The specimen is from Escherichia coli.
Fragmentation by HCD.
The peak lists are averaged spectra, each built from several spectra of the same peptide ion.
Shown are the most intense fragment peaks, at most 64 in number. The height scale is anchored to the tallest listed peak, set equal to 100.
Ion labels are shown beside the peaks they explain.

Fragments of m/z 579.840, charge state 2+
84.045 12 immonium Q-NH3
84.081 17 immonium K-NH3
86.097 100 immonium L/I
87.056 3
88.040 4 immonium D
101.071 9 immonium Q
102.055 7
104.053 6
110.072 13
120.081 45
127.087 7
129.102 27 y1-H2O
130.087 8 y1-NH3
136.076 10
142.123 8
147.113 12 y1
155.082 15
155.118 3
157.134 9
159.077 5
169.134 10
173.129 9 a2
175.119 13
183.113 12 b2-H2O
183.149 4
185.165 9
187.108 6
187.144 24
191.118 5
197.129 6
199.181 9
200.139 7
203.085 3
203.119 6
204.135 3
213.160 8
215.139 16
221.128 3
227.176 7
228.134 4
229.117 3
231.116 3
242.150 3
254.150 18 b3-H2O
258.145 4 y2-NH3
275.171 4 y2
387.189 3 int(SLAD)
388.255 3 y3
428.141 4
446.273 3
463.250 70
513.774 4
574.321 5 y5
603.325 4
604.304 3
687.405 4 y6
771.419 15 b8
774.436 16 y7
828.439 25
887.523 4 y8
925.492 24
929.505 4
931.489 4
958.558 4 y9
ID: LSAISLADIQK
P(correct): 0.99
Modifications: none
Monoisotopic mass: 1157.6656 Da
Matched intensity: 40%